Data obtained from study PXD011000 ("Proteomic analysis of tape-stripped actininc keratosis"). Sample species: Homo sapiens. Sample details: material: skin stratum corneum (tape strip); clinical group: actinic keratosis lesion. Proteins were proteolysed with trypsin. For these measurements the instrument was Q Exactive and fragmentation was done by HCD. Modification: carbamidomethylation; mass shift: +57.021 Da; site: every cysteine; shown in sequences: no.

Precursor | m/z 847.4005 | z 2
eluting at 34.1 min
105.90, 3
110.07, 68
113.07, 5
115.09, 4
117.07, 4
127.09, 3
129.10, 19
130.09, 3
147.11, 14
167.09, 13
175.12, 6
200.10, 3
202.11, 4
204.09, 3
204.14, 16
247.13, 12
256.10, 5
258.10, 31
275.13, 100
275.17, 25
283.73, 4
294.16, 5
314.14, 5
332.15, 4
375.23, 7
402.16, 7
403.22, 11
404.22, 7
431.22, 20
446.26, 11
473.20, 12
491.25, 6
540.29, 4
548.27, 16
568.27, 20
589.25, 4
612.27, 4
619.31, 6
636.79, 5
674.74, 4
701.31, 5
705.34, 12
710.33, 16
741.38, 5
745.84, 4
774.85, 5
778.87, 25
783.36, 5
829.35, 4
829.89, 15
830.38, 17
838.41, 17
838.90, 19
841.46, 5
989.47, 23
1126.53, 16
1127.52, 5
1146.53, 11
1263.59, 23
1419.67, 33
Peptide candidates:
1. HHGVHHGANQAGSEAGK, confident, 99%
PTMs: none
Chemical formula: C69H104N28O23
Precursor error: +2.1 ppm
Matched intensity: 72%
Source protein: Suprabasin (SBSN, Q6UWP8)
Protein positions: 135-151
Species: Homo sapiens
Observed mass: 1692.786 Da
Peaks accounted for: 147.11 [y(1)], 204.14 [y(2)], 275.17 [y(3)], 404.22 [y(4)], 491.25 [y(5)], 548.27 [y(6)], 619.31 [y(7)], 989.47 [y(11)], 1126.53 [y(12)], 1263.59 [y(13)], 1419.67 [y(15)], 710.33 [y(15)++], 778.87 [y(16)++], 275.13 [b(2)], 332.15 [b(3)], 431.22 [b(4)], 568.27 [b(5)], 705.34 [b(6)], 1146.53 [b(11)], 745.84 [b(15)++], 129.10 [y(1)-H2O], 130.09 [y(1)-NH3], 314.14 [b(3)-H2O], 636.79 [b(13)-H2O++], 701.31 [b(14)-H2O++], 247.13 [a(2)], 403.22 [a(4)], 838.90 [parent-NH3++], 200.10 [int. QA], 294.16 [int. HGV], 110.07 [immonium H]